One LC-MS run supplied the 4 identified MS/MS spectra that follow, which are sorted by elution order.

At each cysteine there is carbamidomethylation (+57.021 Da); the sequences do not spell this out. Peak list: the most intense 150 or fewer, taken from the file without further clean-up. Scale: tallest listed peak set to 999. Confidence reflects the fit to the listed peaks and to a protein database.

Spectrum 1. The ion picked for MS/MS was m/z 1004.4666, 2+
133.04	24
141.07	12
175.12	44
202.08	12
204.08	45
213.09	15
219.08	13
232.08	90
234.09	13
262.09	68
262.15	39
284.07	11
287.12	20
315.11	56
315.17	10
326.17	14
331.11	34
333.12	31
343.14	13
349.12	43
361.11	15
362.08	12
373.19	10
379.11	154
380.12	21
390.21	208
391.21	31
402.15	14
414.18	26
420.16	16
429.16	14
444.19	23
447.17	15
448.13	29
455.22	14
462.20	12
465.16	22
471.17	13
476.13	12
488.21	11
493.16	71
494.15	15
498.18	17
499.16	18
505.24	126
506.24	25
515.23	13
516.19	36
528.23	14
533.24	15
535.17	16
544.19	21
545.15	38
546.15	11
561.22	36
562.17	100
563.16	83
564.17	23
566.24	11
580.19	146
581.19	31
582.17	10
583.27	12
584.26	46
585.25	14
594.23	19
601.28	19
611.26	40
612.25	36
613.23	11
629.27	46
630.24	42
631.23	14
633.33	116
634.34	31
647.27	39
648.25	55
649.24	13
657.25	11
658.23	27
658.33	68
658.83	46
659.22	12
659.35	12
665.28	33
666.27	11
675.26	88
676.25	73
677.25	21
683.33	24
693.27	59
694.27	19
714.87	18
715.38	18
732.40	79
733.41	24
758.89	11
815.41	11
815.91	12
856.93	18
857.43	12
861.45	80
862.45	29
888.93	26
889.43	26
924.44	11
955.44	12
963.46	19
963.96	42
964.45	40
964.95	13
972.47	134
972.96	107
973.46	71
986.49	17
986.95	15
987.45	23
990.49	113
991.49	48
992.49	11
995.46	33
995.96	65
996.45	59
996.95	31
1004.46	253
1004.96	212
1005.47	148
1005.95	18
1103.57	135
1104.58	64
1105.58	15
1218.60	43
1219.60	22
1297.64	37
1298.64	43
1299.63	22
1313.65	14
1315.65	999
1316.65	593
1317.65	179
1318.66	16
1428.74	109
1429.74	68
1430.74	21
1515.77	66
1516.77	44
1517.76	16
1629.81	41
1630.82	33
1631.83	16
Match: CAM[+15.9949]NSLPDIEEVKDQSR 0.99
Formula: C80H134N24O32S2; Backbone bonds with an ion: 16 of 16; Organism: Homo sapiens
What each peak is: 133.04 a1+, 175.12 y1+, 202.08 internal-NS, 204.08 a2+, 213.09 internal-PD, 219.08 internal-AM[+15.9949], 232.08 b2+, 234.09 internal-M[+15.9949]N-CO, 262.09 internal-M[+15.9949]N, 262.15 y2+, 315.11 b3-CH4SO+, 315.17 internal-NSL, 326.17 internal-LPD, 331.11 internal-M[+15.9949]NS-H2O, 333.12 internal-AM[+15.9949]N, 349.12 internal-M[+15.9949]NS, 373.19 y3-NH3+, 379.11 b3+, 380.12 b3+ M+1, 390.21 y3+, 391.21 y3+ M+1, 420.16 internal-AM[+15.9949]NS, 429.16 b4-CH4SO+, 462.20 internal-M[+15.9949]NSL, 465.16 a4+, 476.13 b4-NH3+, 488.21 y4-NH3+, 493.16 b4+, 494.15 b4+ M+1, 505.24 y4+, 506.24 y4+ M+1, 516.19 b5-CH4SO+, 562.17 b5-H2O+, 563.16 b5-NH3+, 564.17 b5-NH3+ M+1, 580.19 b5+, 581.19 b5+ M+1, 584.26 internal-PDIEE, 629.27 b6-CH4SO+, 633.33 y5+, 634.34 y5+ M+1, 658.33 y11++, 658.83 y11++ M+1, 665.28 a6+, 675.26 b6-H2O+, 676.25 b6-NH3+, 677.25 b6-NH3+ M+1, 683.33 internal-PDIEEV, 693.27 b6+, 694.27 b6+ M+1, 714.87 y12++, 715.38 y12++ M+1, 732.40 y6+, 733.41 y6+ M+1, 815.41 y14++, 815.91 y14++ M+1, 856.93 y15-CH4SO++, 857.43 y15-CH4SO++ M+1, 861.45 y7+, 862.45 y7+ M+1, 888.93 y15++, 889.43 y15++ M+1, 924.44 y16++, 972.47 precursor-CH4SO++, 972.96 precursor-CH4SO++ M+1, 973.46 precursor-CH4SO++ M+2, 990.49 y8+, 991.49 y8+ M+1, 992.49 y8+ M+2, 995.46 precursor-H2O++, 995.96 precursor-NH3++, 996.45 precursor-NH3++ M+1, 996.95 precursor-NH3++ M+2, 1004.46 precursor++, 1004.96 precursor++ M+1, 1005.47 precursor++ M+2, 1103.57 y9+, 1104.58 y9+ M+1, 1105.58 y9+ M+2, 1218.60 y10+, 1219.60 y10+ M+1, 1297.64 y11-H2O+, 1298.64 y11-NH3+, 1299.63 y11-NH3+ M+1, 1315.65 y11+, 1316.65 y11+ M+1, 1317.65 y11+ M+2, 1318.66 y11+ M+3, 1428.74 y12+, 1429.74 y12+ M+1, 1430.74 y12+ M+2, 1515.77 y13+, 1516.77 y13+ M+1, 1517.76 y13+ M+2, 1629.81 y14+, 1630.82 y14+ M+1, 1631.83 y14+ M+2

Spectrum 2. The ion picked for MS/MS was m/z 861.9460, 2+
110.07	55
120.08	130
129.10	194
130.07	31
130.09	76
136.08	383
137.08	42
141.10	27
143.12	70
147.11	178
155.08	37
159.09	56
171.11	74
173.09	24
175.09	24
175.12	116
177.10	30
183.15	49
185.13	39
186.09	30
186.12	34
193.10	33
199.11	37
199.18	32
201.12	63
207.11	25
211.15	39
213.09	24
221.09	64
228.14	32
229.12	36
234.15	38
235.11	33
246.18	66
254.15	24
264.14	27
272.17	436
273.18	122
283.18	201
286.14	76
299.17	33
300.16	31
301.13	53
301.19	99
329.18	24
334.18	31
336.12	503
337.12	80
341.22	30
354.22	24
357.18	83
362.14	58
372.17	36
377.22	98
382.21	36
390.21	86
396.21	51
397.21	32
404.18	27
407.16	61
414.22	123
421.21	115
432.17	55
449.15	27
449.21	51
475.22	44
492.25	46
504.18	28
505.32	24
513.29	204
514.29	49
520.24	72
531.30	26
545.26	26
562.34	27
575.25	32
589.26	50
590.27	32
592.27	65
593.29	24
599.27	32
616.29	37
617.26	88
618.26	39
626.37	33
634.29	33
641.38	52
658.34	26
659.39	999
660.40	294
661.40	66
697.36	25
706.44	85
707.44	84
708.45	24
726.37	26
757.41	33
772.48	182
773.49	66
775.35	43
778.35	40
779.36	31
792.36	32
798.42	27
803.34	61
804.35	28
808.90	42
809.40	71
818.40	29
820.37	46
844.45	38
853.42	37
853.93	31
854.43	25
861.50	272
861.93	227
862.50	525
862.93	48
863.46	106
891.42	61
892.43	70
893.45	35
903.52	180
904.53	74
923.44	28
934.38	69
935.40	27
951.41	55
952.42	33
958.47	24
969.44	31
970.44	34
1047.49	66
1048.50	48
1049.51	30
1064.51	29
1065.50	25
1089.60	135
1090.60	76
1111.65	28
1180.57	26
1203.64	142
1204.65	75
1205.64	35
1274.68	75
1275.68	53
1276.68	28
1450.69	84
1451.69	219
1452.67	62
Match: YGDLANWMIPGKMVK 0.99
Formula: C79H123N19O20S2; Backbone bonds with an ion: 13 of 14; Organism: Homo sapiens
What each peak is: 129.10 y1-H2O+, 130.09 y1-NH3+, 136.08 imm(Y), 137.08 imm(Y) M+1, 147.11 y1+, 155.08 internal-PG, 159.09 imm(W), 183.15 internal-IP-CO, 185.13 internal-LA, 186.09 internal-AN, 186.12 internal-GK, 193.10 a2+, 201.12 internal-DL-CO, 211.15 internal-IP, 221.09 b2+, 229.12 internal-DL, 246.18 y2+, 283.18 internal-PGK, 286.14 internal-GDL, 299.17 internal-LAN, 300.16 internal-DLA, 301.13 internal-NW, 336.12 b3+, 337.12 b3+ M+1, 357.18 internal-GDLA, 372.17 internal-ANW, 377.22 y3+, 414.22 internal-PGKM, 421.21 a4+, 432.17 internal-NWM, 449.21 b4+, 492.25 a5+, 505.32 y4+, 513.29 internal-PGKMV, 514.29 internal-PGKMV M+1, 520.24 b5+, 545.26 internal-NWMI, 562.34 y5+, 617.26 b6-NH3+, 618.26 b6-NH3+ M+1, 634.29 b6+, 659.39 y6+, 660.40 y6+ M+1, 661.40 y6+ M+2, 772.48 y7+, 773.49 y7+ M+1, 803.34 b7-NH3+, 820.37 b7+, 853.42 precursor-NH3++, 853.93 precursor-NH3++ M+1, 903.52 y8+, 904.53 y8+ M+1, 934.38 b8-NH3+, 951.41 b8+, 952.42 b8+ M+1, 1064.51 b9+, 1089.60 y9+, 1090.60 y9+ M+1, 1203.64 y10+, 1204.65 y10+ M+1, 1205.64 y10+ M+2, 1274.68 y11+, 1275.68 y11+ M+1, 1276.68 y11+ M+2

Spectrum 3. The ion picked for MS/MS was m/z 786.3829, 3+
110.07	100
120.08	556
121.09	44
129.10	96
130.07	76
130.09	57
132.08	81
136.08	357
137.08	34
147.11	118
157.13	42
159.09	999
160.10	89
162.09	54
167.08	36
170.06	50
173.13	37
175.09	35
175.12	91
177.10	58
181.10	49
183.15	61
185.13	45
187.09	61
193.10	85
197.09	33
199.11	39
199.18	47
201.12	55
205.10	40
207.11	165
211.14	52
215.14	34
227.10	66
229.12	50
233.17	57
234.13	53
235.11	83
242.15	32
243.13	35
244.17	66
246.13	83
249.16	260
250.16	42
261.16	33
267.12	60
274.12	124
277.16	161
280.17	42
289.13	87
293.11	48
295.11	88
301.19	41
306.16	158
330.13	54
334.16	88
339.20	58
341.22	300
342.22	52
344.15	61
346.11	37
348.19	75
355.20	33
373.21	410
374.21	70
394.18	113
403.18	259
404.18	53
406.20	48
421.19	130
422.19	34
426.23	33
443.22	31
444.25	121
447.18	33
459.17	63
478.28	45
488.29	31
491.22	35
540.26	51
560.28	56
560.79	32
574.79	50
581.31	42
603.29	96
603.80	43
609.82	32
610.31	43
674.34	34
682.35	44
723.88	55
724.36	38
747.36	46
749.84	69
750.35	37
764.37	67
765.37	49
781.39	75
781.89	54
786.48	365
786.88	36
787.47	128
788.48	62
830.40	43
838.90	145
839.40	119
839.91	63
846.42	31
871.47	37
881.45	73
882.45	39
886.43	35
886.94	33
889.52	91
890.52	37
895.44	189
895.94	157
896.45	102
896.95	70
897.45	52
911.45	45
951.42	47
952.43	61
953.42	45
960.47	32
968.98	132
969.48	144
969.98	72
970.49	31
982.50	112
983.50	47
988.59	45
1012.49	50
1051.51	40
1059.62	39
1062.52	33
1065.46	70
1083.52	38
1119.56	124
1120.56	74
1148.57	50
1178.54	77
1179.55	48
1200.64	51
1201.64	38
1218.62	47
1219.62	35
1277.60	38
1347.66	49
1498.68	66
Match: FSWFIDDVEVHTAQTHAPEK 0.99
Formula: C108H153N27O33; Backbone bonds with an ion: 16 of 19
What each peak is: 110.07 imm(H), 120.08 imm(F), 121.09 imm(F) M+1, 129.10 y1-H2O+, 130.09 y1-NH3+, 147.11 y1+, 159.09 imm(W), 160.10 imm(W) M+1, 199.11 internal-PE-CO, 201.12 internal-ID-CO, 207.11 a2+, 227.10 internal-PE, 229.12 internal-ID, 233.17 internal-FI-CO, 235.11 b2+, 246.13 internal-SW-CO, 261.16 internal-FI, 274.12 internal-SW, 306.16 internal-WF-CO, 330.13 internal-DDV, 334.16 internal-WF, 344.15 internal-IDD, 355.20 y3-H2O+, 373.21 y3+, 374.21 y3+ M+1, 403.18 b3-H2O+, 404.18 b3-H2O+ M+1, 421.19 b3+, 422.19 b3+ M+1, 426.23 y4-H2O+, 443.22 internal-IDDV, 444.25 y4+, 459.17 internal-DDVE, 491.22 internal-FIDD, 560.28 y10++, 560.79 y10++ M+1, 581.31 y5+, 609.82 y11++, 674.34 y12++, 682.35 y6+, 723.88 y13++, 781.39 y14++, 781.89 y14++ M+1, 830.40 y15-NH3++, 838.90 y15++, 839.40 y15++ M+1, 839.91 y15++ M+2, 881.45 y8+, 882.45 y8+ M+1, 886.43 y16-H2O++, 886.94 y16-H2O++ M+1, 895.44 y16++, 895.94 y16++ M+1, 896.45 y16++ M+2, 896.95 y16++ M+3, 960.47 y17-NH3++, 968.98 y17++, 969.48 y17++ M+1, 969.98 y17++ M+2, 970.49 y17++ M+3, 982.50 y9+, 983.50 y9+ M+1, 1119.56 y10+, 1120.56 y10+ M+1, 1218.62 y11+, 1219.62 y11+ M+1, 1347.66 y12+

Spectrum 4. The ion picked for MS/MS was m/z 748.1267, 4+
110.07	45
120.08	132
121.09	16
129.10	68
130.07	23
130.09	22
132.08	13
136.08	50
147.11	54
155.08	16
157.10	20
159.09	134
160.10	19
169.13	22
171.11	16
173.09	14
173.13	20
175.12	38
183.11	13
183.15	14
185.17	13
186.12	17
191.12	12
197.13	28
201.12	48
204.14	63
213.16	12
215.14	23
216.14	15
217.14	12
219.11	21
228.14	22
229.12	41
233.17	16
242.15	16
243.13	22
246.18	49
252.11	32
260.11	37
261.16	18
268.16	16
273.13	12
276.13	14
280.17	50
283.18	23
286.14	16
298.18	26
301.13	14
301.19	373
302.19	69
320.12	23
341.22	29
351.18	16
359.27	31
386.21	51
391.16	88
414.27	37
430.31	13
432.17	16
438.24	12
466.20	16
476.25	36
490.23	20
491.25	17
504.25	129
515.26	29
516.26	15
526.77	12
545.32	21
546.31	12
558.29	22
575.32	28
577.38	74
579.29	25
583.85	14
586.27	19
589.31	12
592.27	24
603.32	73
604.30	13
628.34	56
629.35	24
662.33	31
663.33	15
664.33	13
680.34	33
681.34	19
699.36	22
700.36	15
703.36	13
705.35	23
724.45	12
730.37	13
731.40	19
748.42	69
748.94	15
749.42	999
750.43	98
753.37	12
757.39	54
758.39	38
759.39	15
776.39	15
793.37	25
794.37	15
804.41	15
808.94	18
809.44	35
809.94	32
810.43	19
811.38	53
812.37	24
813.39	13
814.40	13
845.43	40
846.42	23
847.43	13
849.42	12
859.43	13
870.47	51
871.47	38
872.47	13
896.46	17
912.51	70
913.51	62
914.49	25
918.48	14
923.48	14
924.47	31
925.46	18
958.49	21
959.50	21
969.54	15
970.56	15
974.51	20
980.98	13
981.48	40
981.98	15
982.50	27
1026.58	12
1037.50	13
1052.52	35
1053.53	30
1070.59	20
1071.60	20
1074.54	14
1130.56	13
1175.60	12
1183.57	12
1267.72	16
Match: GGHVDLTMLGAMQVSKYGDLANWMIPGK 0.99
Formula: C132H209N35O38S3; Backbone bonds with an ion: 19 of 27; Organism: Homo sapiens
What each peak is: 110.07 imm(H), 129.10 y1-H2O+, 130.09 y1-NH3+, 136.08 imm(Y), 147.11 y1+, 159.09 imm(W), 160.10 imm(W) M+1, 186.12 y2-H2O+, 204.14 y2+, 242.15 internal-LGA, 252.11 b3+, 260.11 internal-GAM, 283.18 y3-H2O+, 286.14 internal-GDL, 301.19 y3+, 302.19 y3+ M+1, 351.18 b4+, 414.27 y4+, 432.17 internal-NWM, 466.20 b5+, 491.25 b10++, 526.77 b11++, 545.32 y5+, 579.29 b6+, 662.33 b7-H2O+, 663.33 b7-H2O+ M+1, 664.33 b7-H2O+ M+2, 680.34 b7+, 681.34 b7+ M+1, 731.40 y6+, 793.37 b8-H2O+, 794.37 b8-H2O+ M+1, 804.41 y22+++, 811.38 b8+, 845.43 y7+, 924.47 b9+, 980.98 b19++, 981.48 b10+, 1037.50 b20++, 1052.52 b11+, 1053.53 b11+ M+1, 1183.57 b12+

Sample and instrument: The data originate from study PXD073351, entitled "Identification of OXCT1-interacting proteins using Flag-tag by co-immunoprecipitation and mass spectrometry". The origin of the sample is Homo sapiens. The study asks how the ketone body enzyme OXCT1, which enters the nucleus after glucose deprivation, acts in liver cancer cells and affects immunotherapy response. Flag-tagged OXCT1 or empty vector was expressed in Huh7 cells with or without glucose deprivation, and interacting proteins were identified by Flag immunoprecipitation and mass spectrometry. Flag immunoprecipitation from Huh7 cells, Flag peptide elution, SDS-PAGE with Coomassie staining, band excision, TCEP reduction, iodoacetamide alkylation, in-gel trypsin digestion; LC-MS/MS on Q Exactive HF-X. The sample: strain: Huh7; material: cells; extract: Flag immunoprecipitate, in-gel trypsin digest. The protease used was trypsin. For these measurements the instrument was Q Exactive HF-X and fragmentation was done by HCD.